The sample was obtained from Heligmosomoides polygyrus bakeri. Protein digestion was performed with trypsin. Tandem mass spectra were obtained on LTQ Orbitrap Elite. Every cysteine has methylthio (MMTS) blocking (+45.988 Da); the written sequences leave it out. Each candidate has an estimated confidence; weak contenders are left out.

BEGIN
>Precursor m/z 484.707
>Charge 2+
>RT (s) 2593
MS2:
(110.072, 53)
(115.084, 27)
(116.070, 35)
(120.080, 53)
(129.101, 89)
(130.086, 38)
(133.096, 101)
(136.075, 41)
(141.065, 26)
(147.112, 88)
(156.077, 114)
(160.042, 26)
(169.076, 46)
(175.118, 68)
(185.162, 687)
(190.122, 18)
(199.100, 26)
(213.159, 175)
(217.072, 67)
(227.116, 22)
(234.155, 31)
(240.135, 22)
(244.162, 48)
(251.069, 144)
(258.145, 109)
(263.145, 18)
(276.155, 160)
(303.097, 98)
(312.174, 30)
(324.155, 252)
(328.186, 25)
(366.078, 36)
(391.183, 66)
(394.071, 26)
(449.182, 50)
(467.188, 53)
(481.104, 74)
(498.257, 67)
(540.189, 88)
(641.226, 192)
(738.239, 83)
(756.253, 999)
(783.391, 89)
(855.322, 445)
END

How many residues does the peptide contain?
8 residues in total.

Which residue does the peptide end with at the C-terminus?
Lysine (K).

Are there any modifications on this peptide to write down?
None to report.

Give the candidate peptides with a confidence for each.
IVDTCDEK
Estimated probability: 99%

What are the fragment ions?
129.101 [y1-H2O] | 130.086 [y1-NH3] | 147.112 [y1] | 185.162 [a2] | 213.159 [b2] | 258.145 [y2-H2O] | 276.155 [y2] | 328.186 [b3] | 366.078 [int DTC] | 391.183 [y3] | 394.071 [int CDE] | 481.104 [int DTCD] | 641.226 [y5] | 738.239 [y6-H2O] | 756.253 [y6] | 855.322 [y7]

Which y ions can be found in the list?
y1, y2, y3, y5, y6 and y7.

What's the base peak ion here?
You are looking at y6 at m/z 756.253, which corresponds to the last 6 residues (DTCDEK), charge 1+.